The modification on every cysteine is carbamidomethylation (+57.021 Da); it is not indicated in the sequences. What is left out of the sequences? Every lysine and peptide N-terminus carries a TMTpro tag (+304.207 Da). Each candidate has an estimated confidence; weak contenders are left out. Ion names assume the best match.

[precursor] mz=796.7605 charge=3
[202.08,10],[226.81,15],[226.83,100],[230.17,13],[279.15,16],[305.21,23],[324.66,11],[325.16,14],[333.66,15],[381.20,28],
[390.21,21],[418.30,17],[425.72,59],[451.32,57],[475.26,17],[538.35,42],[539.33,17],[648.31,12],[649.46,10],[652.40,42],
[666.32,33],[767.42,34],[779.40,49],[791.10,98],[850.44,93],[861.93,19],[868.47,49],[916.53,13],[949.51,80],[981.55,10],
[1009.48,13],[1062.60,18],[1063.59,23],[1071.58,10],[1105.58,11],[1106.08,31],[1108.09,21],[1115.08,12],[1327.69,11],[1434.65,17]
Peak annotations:
451.32	y1 +K
538.35	y2 +S
652.40	y3 +N
767.42	y4 +D
868.47	y5 +T
981.55	y6 +L
666.32	b3 +NCS
779.40	b4 +L
850.44	b5 +A
949.51	b6 +V
1062.60	b7 +L
648.31	b3-18
202.08	int. NS
305.21	cleaved tag
1063.59	b7+i
Interpretation: NCSLAVLNSGSLTDNSK, 0.99
PTMs: only the fixed ones
Chemical formula: C87[13C]14H172N24[15N]4O35S
Calculated monoisotopic mass: 2387.2612 Da
Precursor neutral mass: 2387.260 Da

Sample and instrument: enzyme=trypsin. Spectra were acquired on Orbitrap Fusion Lumos.